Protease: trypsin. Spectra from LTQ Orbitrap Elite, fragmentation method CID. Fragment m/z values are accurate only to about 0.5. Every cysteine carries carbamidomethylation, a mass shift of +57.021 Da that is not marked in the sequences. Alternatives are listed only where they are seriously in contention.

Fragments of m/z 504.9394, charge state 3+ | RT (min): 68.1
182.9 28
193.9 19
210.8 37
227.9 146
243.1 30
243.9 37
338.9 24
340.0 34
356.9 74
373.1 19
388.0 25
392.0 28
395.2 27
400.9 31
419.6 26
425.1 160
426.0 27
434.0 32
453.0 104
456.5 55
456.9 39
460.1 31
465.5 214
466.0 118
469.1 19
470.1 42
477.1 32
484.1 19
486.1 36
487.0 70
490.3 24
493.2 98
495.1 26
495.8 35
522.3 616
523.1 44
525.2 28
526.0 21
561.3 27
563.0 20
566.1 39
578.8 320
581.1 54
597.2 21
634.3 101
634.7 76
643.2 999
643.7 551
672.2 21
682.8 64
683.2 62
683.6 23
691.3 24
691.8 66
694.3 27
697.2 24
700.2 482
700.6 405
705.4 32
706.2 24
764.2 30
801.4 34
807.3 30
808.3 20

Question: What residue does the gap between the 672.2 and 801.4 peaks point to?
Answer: The step is 129.2; glutamate (E) has residue mass 129.0 and matches it.

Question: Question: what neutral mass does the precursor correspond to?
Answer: Evaluating 3 × (m/z − 1.00728) gives 1511.796 Da.

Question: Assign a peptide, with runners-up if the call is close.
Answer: LNELLEEFHIQK (0.99)

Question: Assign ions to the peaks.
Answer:
m/z 388.0: y3
m/z 525.2: y4
m/z 672.2: y5
m/z 801.4: y6
m/z 465.5: y7^2+
m/z 522.3: y8^2+
m/z 578.8: y9^2+
m/z 643.2: y10^2+
m/z 700.2: y11^2+
m/z 227.9: b2
m/z 470.1: b4
m/z 634.3: y10-18^2+
m/z 453.0: b4-17

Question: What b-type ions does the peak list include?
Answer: b2 and b4.